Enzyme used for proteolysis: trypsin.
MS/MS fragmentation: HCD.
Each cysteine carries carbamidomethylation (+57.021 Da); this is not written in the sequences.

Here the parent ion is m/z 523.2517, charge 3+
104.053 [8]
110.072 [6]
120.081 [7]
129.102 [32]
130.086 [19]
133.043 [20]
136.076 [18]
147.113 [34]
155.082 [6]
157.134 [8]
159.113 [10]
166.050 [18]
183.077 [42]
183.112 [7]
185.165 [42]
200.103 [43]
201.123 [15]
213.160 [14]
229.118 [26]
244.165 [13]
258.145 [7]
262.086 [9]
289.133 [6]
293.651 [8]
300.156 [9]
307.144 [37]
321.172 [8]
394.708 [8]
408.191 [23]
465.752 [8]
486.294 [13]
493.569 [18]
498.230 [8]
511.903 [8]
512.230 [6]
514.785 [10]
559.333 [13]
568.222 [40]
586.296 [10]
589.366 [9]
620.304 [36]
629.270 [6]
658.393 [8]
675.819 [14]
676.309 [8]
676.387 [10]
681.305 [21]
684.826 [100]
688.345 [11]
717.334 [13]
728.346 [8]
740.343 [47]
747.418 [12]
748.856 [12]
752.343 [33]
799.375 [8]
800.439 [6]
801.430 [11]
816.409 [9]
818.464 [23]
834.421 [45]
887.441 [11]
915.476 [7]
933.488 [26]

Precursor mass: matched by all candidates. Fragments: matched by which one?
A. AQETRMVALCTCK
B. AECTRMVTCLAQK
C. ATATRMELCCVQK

(A)
b and y ions that find a matching peak: 15 for A, 2 for B and 2 for C.

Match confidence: very high, 99%
What each peak is: immonium M = 104.05, y1-H2O = 129.10, y1-NH3 = 130.09, immonium C(cam) = 133.04, y1 = 147.11, b2-NH3 = 183.08, b2 = 200.10, int(CT) = 262.09, y2-H2O = 289.13, b5++ = 293.65, y2 = 307.14, y3 = 408.19, y4 = 568.22, b5 = 586.30, y10++ = 620.30, y11-H2O++ = 675.82, y11-NH3++ = 676.31, y5 = 681.31, y11++ = 684.83, b6 = 717.33, y12-NH3++ = 740.34, y12++ = 748.86, y6 = 752.34, b7-NH3 = 799.38, b7 = 816.41, b8 = 887.44